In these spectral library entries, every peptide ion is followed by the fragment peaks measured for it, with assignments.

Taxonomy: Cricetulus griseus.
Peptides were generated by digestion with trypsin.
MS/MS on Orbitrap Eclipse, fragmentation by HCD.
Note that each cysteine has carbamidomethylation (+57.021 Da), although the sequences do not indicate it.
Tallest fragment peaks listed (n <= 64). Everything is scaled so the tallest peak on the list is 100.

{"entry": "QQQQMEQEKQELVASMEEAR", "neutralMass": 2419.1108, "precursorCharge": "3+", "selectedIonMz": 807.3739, "peaks": {"175.119": [8, "y1"], "185.093": 6, "200.139": 16, "239.113": [10, "b2-18"], "240.098": [25, "b2-17"], "240.134": 7, "246.156": [12, "y2"], "257.124": [21, "b2"], "258.110": [7, "internal-EQ"], "330.146": 8, "368.152": [17, "b3-17"], "375.201": [6, "y3"], "385.183": [10, "b3"], "386.202": [8, "internal-QEK"], "496.214": [19, "b4-17"], "497.224": 8, "504.243": [8, "y4"], "601.764": 7, "626.273": [13, "b5-18"], "627.256": [16, "b5-17"], "634.792": [7, "b10-18^2"], "635.281": [24, "y5"], "690.395": 10, "693.801": 19, "695.854": [6, "y12^2"], "696.357": [8, "y12^2 isotope"], "699.312": [8, "b11-18^2"], "699.800": [21, "b11-17^2"], "700.289": 12, "722.311": [50, "y6"], "755.331": 7, "756.304": [11, "b6-17"], "789.454": 8, "793.348": [100, "y7"], "795.706": 9, "796.031": 11, "796.354": 11, "798.903": 7, "801.376": [34, "precursor-18^3"], "815.900": [7, "y14-17^2"], "885.398": 6, "888.924": [9, "y15^2"], "892.414": [63, "y8"], "954.440": [15, "y16^2"], "954.954": 10, "1005.498": [34, "y9"], "1009.974": [8, "y17-17^2"], "1010.454": 9, "1012.415": [12, "b8-18"], "1013.416": 18, "1014.436": 8, "1018.475": [10, "y17^2"], "1039.447": 29, "1073.505": [9, "y18-18^2"], "1073.989": [17, "y18-17^2"], "1082.502": [14, "y18^2"], "1083.521": 8, "1134.538": [26, "y10"], "1144.572": 6, "1262.594": [20, "y11"], "1269.545": [6, "b10-17"], "1386.603": 12, "1387.596": 13, "1398.602": [13, "b11-17"]}}
Reliability: high